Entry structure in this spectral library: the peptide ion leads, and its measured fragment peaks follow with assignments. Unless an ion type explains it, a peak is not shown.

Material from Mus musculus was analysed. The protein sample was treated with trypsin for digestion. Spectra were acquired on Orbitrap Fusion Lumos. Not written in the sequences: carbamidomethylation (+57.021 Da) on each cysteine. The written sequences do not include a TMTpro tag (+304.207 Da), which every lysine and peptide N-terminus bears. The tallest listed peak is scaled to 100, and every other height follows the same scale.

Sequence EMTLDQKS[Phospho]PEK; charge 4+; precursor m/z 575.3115
199.107	5	internal PE-CO
215.139	4	internal TL
227.102	4	internal PE
229.118	5	internal LD
244.093	5	internal DQ
305.214	56	whole tag
373.722	14	y4-H3PO4++
406.262	4	a1
434.257	56	b1
451.320	70	y1
537.303	7	a2
561.368	12	internal QK
562.352	25	y2-H2O
565.297	56	b2
638.351	9	a3
648.334	48	b3-H2O
666.345	100	b3
677.415	47	y3
746.437	12	y4-H3PO4
751.434	6	a4
761.420	5	b4-H2O
779.429	21	b4
894.456	46	b5
1022.515	9	b6
1178.739	51	y5-H3PO4
1306.797	11	y6-H3PO4
1421.824	26	y7-H3PO4
1523.839	16	b8-H3PO4
Assignment confidence: firm, 99%

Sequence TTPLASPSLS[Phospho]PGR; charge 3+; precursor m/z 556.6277
157.097	5	internal SP-CO
158.092	1	y1-NH3
159.076	2	internal AS
167.081	4	internal SP-H2O
175.119	5	y1
183.149	5	internal PL-CO
185.092	6	internal SP
211.144	3	internal PL
232.140	1	y2
282.181	2	internal PLA
305.214	3	whole tag
312.166	3	y3-NH3
329.193	29	y3
378.267	1	a1
398.214	8	y4-H3PO4
406.262	14	b1
479.314	4	a2
489.299	40	b2-H2O
496.191	2	y4
507.309	100	b2
511.298	15	y5-H3PO4
576.367	8	a3
586.352	14	b3-H2O
598.330	31	y6-H3PO4
604.362	13	b3
609.275	2	y5
689.451	13	a4
695.383	80	y7-H3PO4
696.307	8	y6
717.446	43	b4
760.489	5	a5
782.415	26	y8-H3PO4
788.483	16	b5
793.360	22	y7
847.520	2	a6
853.451	25	y9-H3PO4
857.503	4	b6-H2O
862.381	1	y8-H2O
875.514	5	b6
880.391	2	y8
933.417	1	y9-H2O
951.428	2	y9
966.535	3	y10-H3PO4
Assignment confidence: firm, 99%

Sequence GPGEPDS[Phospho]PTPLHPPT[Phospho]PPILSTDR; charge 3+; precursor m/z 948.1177
110.071	27	imm. H
175.119	19	y1
296.158	6	y5++
305.214	16	whole tag
348.202	4	internal PLH
362.236	10	b1
376.127	6	internal PPT[Phospho]
491.272	6	y9-H3PO4++
516.310	4	b3
588.325	4	y11-H3PO4++
617.358	7	a4
645.352	46	b4
704.390	5	y6
724.386	7	b5-H2O
801.444	8	y7
857.430	9	b6
880.485	6	y8-H2O
881.475	7	y8-NH3
898.498	100	y8
926.452	19	b7-H3PO4
981.534	14	y9-H3PO4
1078.587	12	y10-H3PO4
1124.551	6	b9-H3PO4
1175.638	24	y11-H3PO4
1204.513	4	b9-H2O
1334.688	9	b11-H3PO4
1471.747	9	b12-H3PO4
Assignment confidence: good, 90%
Other candidates: GPGEPDSPT[Phospho]PLHPPT[Phospho]PPILSTDR - speculative, 5%